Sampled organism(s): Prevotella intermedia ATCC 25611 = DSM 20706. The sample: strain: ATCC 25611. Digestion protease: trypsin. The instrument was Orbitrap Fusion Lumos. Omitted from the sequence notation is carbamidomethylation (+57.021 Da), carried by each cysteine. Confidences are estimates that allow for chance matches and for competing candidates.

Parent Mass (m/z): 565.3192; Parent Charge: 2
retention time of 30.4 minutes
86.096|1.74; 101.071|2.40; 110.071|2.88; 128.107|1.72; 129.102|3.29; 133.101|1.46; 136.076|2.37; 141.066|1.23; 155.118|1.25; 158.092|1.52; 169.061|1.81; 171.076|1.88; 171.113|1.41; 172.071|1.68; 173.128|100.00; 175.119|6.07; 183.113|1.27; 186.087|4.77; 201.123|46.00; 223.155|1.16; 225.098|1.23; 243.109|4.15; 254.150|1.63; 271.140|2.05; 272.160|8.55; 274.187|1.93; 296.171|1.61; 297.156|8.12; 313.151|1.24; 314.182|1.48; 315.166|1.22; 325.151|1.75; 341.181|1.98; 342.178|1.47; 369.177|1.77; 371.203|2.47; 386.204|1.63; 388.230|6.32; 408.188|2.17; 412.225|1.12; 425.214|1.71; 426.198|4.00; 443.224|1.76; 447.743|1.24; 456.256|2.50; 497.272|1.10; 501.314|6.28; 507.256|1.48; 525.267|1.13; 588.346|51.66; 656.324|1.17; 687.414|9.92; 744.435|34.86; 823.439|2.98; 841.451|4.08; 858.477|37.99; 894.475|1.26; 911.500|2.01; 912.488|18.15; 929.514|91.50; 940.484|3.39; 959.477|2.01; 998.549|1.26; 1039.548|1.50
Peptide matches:
* TVANGVSINVR (prob. 99%)
Chemical formula: C47H84N16O16 | Intensity explained: 90% | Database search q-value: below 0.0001 | Precursor neutral mass: 1128.624 Da
Peak annotations:
m/z 175.119: y1
m/z 274.187: y2
m/z 388.230: y3
m/z 501.314: y4
m/z 588.346: y5
m/z 687.414: y6
m/z 744.435: y7
m/z 858.477: y8
m/z 929.514: y9
m/z 201.123: b2
m/z 272.160: b3
m/z 386.204: b4
m/z 443.224: b5
m/z 158.092: y1-NH3
m/z 371.203: y3-NH3
m/z 841.451: y8-NH3
m/z 911.500: y9-H2O
m/z 912.488: y9-NH3
m/z 456.256: y9-H2O++
m/z 183.113: b2-H2O
m/z 254.150: b3-H2O
m/z 369.177: b4-NH3
m/z 425.214: b5-H2O
m/z 426.198: b5-NH3
m/z 525.267: b6-NH3
m/z 173.128: a2
m/z 171.113: internal-VA
m/z 172.071: internal-NG
m/z 186.087: internal-AN
m/z 243.109: internal-ANG
m/z 271.140: internal-NGV
m/z 297.156: internal-SIN-H2O
m/z 315.166: internal-SIN
m/z 342.178: internal-VANG
m/z 86.096: imm L/I